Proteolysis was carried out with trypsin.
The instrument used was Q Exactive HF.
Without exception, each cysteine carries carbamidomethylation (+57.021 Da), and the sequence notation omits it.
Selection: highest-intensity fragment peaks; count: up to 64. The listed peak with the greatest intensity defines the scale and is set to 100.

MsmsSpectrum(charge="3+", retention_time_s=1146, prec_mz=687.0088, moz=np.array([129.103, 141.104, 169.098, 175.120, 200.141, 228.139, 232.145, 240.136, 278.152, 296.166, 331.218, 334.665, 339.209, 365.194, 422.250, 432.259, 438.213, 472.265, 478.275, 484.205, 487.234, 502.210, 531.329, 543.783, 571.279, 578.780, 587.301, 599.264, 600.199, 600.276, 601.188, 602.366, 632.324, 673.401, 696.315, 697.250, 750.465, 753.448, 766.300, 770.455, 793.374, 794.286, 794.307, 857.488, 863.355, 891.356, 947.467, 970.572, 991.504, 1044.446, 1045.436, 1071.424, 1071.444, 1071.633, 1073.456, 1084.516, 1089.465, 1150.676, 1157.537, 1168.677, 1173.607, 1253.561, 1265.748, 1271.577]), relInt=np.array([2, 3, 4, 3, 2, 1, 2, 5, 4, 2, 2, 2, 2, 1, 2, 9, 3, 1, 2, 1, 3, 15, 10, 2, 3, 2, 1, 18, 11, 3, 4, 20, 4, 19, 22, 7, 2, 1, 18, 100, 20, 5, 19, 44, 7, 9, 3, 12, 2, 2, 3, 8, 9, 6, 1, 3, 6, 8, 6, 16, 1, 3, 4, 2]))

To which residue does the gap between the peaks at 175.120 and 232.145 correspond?
The gap comes to 57.025. The residue that fits is glycine (G), residue mass 57.021.

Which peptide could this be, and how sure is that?
M(ox)DRT(ph)PPPPTLSPAAVTVGR
Reliability: secure
Close rivals: none

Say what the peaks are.
m/z 141.10: PA-CO internal
m/z 169.10: PA internal
m/z 175.12: y1
m/z 232.15: y2
m/z 240.14: PAA internal
m/z 432.26: y4
m/z 502.21: b4-H3PO4
m/z 531.33: y5
m/z 599.26: b5-H3PO4
m/z 600.20: b4
m/z 602.37: y6
m/z 673.40: y7
m/z 696.32: b6-H3PO4
m/z 697.25: b5
m/z 766.30: a6
m/z 770.46: y8
m/z 793.37: b7-H3PO4
m/z 794.29: b6
m/z 857.49: y9
m/z 863.36: a7
m/z 891.36: b7
m/z 970.57: y10
m/z 1071.42: b9-H2O
m/z 1071.63: y11
m/z 1089.47: b9
m/z 1150.68: y12-H2O
m/z 1168.68: y12
m/z 1265.75: y13
m/z 1271.58: b11-H2O

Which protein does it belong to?
Polyhomeotic-like protein 3 (Phc3, Q8CHP6), residues 604 to 622.

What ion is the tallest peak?
The ion observed at m/z 770.455 is y8. It represents the last 8 residues (PAAVTVGR), charge 1+.

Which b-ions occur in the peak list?
b4, b5, b6, b7 and b9.

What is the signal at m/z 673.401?
You are looking at y7 at m/z 673.401, which corresponds to the last 7 residues (AAVTVGR), charge 1+.